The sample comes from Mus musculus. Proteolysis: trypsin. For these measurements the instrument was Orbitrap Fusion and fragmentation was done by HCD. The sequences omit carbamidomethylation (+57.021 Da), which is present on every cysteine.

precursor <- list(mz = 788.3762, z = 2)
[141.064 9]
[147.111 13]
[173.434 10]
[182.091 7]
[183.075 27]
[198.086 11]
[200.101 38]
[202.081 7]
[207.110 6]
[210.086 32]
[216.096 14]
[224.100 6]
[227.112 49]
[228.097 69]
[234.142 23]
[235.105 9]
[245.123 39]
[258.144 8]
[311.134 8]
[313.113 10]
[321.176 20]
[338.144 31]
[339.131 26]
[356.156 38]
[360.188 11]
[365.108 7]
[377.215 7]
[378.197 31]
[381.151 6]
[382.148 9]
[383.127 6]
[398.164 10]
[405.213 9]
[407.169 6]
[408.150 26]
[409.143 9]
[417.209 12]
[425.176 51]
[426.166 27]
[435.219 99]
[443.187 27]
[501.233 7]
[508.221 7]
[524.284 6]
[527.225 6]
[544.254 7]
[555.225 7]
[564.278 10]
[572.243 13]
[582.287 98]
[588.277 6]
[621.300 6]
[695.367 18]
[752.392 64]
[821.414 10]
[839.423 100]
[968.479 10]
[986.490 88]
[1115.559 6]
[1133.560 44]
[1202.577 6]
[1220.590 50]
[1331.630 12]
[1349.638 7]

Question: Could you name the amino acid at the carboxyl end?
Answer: Lysine (K).

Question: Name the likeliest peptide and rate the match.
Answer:
  [+26.0157]-NSQSFFSGLFGGSSK (fairly high, 90%)

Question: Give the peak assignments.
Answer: 839.423 y9, 435.219 y5, 582.287 y6, 986.490 y10, 228.097 b2, 752.392 y8, 425.176 b4-H2O, 1220.590 y12, 1133.560 y11, 200.101 a2, 356.156 b3, 210.086 b2-H2O, 338.144 b3-H2O, 378.197 y4, 443.187 b4, 339.131 b3-NH3, 234.142 y2, 321.176 y3, 695.367 y7, 216.096 internal-SQ, 147.111 y1, 572.243 b5-H2O, 417.209 y5-H2O, 1331.630 y13-NH3, 360.188 y4-H2O, 198.086 internal-SQ-H2O, 968.479 y10-H2O, 821.414 y9-H2O, 564.278 y6-H2O, 141.064 b1, 405.213 internal-FSGL, 235.105 internal-SF, 258.144 internal-SGL, 202.081 internal-GGS, 1202.577 y12-H2O, 207.110 internal-SF-CO

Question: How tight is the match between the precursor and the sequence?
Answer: m/z calculated: 788.3755. Resulting error: +0.8 ppm.

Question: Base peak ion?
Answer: mz=839.423; ion=y9; description=the last 9 residues (SGLFGGSSK), charge 1+